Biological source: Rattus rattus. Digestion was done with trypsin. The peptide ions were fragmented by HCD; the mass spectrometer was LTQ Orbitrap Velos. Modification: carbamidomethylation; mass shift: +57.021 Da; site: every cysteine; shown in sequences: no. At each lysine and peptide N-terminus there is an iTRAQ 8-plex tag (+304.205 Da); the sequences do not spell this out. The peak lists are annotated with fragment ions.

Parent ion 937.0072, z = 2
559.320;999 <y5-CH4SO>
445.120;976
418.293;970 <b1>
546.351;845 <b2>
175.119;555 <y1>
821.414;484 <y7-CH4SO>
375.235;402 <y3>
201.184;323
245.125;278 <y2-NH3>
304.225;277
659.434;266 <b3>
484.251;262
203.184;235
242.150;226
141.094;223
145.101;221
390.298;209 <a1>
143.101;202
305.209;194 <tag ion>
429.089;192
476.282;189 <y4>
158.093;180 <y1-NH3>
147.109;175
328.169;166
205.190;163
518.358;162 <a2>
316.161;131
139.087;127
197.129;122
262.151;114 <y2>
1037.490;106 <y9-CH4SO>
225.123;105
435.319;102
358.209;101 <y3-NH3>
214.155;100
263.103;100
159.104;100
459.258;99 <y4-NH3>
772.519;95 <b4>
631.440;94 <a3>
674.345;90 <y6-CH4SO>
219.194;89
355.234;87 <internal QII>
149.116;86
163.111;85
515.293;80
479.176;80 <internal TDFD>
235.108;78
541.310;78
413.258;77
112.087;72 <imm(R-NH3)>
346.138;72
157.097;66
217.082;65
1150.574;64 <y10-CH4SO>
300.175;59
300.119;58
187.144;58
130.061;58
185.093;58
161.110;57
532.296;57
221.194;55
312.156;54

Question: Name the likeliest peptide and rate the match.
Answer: LQIITDFDM[Oxidation]TLSR
Estimated probability: 0.99